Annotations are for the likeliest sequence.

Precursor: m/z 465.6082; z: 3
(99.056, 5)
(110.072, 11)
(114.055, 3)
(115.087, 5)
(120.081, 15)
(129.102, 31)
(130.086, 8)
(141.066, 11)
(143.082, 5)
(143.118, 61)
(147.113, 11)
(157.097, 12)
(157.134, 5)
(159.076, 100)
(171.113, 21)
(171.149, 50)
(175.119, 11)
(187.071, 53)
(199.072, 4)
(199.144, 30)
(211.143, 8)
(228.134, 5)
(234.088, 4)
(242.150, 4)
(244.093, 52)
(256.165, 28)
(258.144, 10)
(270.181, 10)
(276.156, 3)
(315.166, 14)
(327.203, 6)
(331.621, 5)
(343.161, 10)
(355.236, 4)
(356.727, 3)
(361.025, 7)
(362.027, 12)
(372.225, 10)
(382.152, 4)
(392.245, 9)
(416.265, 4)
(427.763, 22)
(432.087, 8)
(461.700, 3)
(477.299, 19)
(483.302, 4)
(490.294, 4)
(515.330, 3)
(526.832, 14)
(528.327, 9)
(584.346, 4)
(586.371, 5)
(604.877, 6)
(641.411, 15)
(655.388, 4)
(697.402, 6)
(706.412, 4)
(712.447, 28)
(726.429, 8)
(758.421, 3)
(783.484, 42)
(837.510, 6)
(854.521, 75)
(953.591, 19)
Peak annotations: {"a2": 159.076, "y8": 854.521, "int(VA-28)": 143.118, "b2": 187.071, "b3": 244.093, "int(VV-28)": 171.149, "y7": 783.484, "y1-18": 129.102, "int(VV)": 199.144, "y6": 712.447, "int(GVV)": 256.165, "y8(2+)": 427.763, "int(VA)": 171.113, "y9(2+)": 477.299, "y9": 953.591, "y5": 641.411, "y10(2+)": 526.832, "a4": 315.166, "int(GV)": 157.097, "y1": 147.113, "y3": 372.225, "y2-17": 258.144, "int(VVA)": 270.181, "b4": 343.161, "y7(2+)": 392.245, "y4": 528.327, "y1-17": 130.086, "y12(2+)": 604.877, "int(AGVV)": 327.203, "int(AGV)": 228.134, "int(AA)": 143.082, "int(AA-28)": 115.087, "int(VAA)": 242.150, "int(GVVV)": 355.236, "y6(2+)": 356.727}
Candidates:
1. DAGVVVAAALRPQK: 99%
Error: -1.0 ppm; Share of listed intensity explained: 82%; Taxon: Frankia alni; Neutral mass: 1393.803 Da; Stretches of unproven order: D1-A2, P12-Q13

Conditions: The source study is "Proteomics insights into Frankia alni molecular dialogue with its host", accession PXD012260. The sample was prepared from Frankia alni ACN14a. Conditions of this sample: strain: ACN14a. Digestion was done with trypsin. Spectra were acquired on Q Exactive.